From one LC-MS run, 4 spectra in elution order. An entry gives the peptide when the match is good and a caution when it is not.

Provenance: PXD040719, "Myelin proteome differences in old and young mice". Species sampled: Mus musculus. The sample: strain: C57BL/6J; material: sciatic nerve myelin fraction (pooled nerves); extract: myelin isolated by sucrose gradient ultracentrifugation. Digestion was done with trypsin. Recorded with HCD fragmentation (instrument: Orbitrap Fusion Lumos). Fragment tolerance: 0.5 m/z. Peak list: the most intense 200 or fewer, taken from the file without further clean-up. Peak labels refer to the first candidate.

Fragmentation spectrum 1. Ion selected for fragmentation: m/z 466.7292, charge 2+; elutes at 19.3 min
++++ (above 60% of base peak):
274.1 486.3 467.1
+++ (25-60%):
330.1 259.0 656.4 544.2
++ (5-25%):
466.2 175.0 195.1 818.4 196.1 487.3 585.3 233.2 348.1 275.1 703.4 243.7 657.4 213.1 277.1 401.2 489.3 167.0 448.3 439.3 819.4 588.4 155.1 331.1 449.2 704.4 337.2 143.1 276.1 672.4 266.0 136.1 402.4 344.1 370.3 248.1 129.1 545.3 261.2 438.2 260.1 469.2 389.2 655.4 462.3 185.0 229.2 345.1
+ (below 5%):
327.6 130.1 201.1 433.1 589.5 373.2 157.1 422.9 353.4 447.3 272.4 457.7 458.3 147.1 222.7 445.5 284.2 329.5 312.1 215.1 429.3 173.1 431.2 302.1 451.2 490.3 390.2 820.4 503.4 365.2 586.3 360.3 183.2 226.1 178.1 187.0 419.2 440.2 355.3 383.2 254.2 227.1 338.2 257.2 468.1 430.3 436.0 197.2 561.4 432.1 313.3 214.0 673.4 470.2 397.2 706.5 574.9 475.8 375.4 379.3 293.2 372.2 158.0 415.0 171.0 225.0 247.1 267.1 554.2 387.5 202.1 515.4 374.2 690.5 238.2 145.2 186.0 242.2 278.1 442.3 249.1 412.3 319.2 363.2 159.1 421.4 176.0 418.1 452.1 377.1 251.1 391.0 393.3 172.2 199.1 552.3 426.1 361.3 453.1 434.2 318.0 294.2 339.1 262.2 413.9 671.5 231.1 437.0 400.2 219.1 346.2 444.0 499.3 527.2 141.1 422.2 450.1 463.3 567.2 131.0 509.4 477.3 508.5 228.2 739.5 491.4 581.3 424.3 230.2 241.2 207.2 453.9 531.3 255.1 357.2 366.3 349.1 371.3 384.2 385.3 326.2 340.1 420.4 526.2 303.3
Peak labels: 175.0 = y1, 243.7 = y4²⁺, 259.0 = b2-H2O, 274.1 = y2, 277.1 = b2, 330.1 = b3-H2O, 348.1 = b3, 389.2 = y3, 486.3 = y4, 487.3 = y4 iso1, 526.2 = b5-H2O, 544.2 = b5, 545.3 = b5 iso1, 585.3 = y5, 586.3 = y5 iso1, 656.4 = y6, 657.4 = y6 iso1
Leading candidate: EM[Oxidation]AVPDVR
Certainty: 99%
Could also be: none
Error: +0.6 ppm | Share of listed intensity explained: 34% | Termini: one end was not made by the enzyme

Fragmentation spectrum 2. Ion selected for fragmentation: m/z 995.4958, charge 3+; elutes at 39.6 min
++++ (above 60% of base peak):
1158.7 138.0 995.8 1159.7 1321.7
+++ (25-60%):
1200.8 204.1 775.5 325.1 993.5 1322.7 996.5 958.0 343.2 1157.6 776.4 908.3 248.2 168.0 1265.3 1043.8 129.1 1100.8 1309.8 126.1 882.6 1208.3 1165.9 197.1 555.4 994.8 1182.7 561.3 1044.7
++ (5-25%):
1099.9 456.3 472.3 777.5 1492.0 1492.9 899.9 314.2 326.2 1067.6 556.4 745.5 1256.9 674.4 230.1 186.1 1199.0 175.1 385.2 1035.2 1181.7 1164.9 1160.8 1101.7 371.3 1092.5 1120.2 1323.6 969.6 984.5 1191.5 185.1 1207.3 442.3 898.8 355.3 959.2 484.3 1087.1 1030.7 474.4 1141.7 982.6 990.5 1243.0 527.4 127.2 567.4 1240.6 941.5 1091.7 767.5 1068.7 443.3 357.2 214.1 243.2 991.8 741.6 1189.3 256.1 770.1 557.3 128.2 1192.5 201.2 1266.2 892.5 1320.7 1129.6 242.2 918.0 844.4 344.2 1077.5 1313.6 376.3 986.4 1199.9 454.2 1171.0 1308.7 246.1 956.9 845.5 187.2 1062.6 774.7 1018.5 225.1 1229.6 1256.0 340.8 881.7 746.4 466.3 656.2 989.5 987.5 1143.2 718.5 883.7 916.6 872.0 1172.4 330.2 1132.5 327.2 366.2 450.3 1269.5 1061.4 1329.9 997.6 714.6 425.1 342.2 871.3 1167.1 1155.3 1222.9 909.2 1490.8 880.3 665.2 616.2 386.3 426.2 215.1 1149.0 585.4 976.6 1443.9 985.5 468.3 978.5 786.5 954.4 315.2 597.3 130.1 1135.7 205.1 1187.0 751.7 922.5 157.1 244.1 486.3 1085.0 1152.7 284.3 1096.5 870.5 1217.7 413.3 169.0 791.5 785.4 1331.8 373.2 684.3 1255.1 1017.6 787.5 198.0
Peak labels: 175.1 = y1, 325.1 = b3-H2O, 343.2 = b3, 456.3 = b4, 474.4 = y4, 561.3 = y5, 585.4 = b5, 674.4 = y6, 745.5 = y7, 746.4 = y7 iso1, 785.4 = b7, 844.4 = y15²⁺, 882.6 = y8, 883.7 = y8 iso1, 908.3 = y16²⁺, 958.0 = y17²⁺ or y26³⁺, 993.5 = y18²⁺, 1067.6 = y10, 1068.7 = y10 iso1, 1100.8 = y20²⁺, 1182.7 = y11, 1200.8 = y22²⁺, 1265.3 = y23²⁺, 1321.7 = y24²⁺
Leading candidate: LTQLEAELTAVQDENFN[Deamidated]ANHALSGLER
Certainty: 35%
Could also be: LTQLEAELTAVQDEN[Deamidated]FNANHALSGLER, probability 25%; LTQLEAELTAVQ[Deamidated]DENFNANHALSGLER, probability 20%; LTQLEAELTAVQDENFNAN[Deamidated]HALSGLER, probability 15%

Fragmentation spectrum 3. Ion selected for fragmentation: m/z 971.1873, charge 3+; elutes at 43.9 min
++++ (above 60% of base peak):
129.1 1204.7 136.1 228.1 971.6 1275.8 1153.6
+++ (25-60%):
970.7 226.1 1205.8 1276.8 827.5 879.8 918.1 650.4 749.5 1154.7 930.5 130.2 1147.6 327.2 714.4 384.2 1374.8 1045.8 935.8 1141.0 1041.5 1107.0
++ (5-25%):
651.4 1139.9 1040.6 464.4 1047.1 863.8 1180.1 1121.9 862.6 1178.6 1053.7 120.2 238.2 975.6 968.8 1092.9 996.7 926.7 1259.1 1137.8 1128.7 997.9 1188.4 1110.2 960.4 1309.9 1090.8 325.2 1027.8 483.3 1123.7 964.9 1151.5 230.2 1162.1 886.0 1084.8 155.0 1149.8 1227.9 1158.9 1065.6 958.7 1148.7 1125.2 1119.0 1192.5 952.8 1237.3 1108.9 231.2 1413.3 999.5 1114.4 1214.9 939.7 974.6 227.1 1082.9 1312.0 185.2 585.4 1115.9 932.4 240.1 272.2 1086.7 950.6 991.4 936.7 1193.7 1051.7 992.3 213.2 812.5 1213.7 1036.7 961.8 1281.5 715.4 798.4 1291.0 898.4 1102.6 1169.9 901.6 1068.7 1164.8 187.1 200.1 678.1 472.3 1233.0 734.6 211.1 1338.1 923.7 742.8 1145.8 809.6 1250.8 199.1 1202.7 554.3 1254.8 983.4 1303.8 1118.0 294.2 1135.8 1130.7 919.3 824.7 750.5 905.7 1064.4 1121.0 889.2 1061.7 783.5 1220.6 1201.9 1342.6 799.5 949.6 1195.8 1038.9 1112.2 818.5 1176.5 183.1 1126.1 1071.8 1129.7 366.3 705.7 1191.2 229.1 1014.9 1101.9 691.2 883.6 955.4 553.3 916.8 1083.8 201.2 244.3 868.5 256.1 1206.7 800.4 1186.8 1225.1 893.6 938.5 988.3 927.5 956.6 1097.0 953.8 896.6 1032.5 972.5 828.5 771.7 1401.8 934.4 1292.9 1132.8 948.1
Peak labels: 129.1 = y1-H2O, 200.1 = a2, 211.1 = b2-NH3, 228.1 = b2, 294.2 = y2, 327.2 = b3, 464.4 = y4, 650.4 = y6, 749.5 = y7, 750.5 = y7 iso1, 798.4 = b7, 879.8 = y18²⁺, 975.6 = y9, 1040.6 = b9, 1147.6 = y11, 1148.7 = y11 iso1, 1153.6 = b10, 1154.7 = b10 iso1, 1204.7 = y12, 1205.8 = y12 iso1, 1250.8 = b11, 1275.8 = y13, 1276.8 = y13 iso1, 1309.9 = b26²⁺, 1374.8 = y14
Leading candidate: VQVPQVM[Oxidation]LELPGTQ[Deamidated]VAGGDLLVGEGIFK
Certainty: 80%
Could also be: VQVPQ[Deamidated]VM[Oxidation]LELPGTQVAGGDLLVGEGIFK, probability 5%

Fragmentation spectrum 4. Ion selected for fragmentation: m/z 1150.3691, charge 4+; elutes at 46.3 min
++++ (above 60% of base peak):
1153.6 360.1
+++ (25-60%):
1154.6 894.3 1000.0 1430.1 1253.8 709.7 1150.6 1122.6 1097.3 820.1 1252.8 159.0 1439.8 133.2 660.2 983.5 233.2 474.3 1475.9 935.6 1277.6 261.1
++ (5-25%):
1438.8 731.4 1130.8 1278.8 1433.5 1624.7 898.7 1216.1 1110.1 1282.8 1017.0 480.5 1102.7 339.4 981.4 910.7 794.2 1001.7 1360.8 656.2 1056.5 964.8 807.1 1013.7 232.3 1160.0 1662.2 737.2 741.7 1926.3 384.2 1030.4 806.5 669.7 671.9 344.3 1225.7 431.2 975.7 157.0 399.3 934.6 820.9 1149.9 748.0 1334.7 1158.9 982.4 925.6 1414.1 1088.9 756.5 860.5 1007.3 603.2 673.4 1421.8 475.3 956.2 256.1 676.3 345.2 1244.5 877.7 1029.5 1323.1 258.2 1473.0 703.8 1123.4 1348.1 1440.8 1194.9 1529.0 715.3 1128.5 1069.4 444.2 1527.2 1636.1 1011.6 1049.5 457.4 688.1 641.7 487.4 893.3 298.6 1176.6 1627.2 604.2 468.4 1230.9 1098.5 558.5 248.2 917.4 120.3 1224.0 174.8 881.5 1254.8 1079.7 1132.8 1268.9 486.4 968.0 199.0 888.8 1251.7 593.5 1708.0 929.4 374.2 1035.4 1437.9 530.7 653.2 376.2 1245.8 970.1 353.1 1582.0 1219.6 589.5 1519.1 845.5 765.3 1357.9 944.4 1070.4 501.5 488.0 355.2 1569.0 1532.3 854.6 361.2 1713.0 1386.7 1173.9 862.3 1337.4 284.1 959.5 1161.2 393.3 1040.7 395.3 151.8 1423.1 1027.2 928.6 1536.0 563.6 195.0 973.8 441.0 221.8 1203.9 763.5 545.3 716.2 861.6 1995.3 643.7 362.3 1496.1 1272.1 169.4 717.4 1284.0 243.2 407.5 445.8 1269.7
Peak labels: 159.0 = Imm-W, 233.2 = a2, 243.2 = b2-H2O, 261.1 = b2, 360.1 = b3, 474.3 = y3, 475.3 = y3 iso1, 589.5 = y4, 660.2 = y5, 894.3 = y7, 981.4 = y8, 982.4 = y8 iso1, 1000.0 = b18²⁺, 1153.6 = y10, 1154.6 = y10 iso1, 1252.8 = y11, 1438.8 = y12, 1536.0 = y27²⁺, 1624.7 = y13, 1713.0 = b15
Leading candidate: M[Oxidation]LVILAFIIVFHIVSTALLFISTIDNAWWVGDSFSADLWR selected as M+2
Certainty: 90%
Could also be: none
Share of listed intensity explained: 22%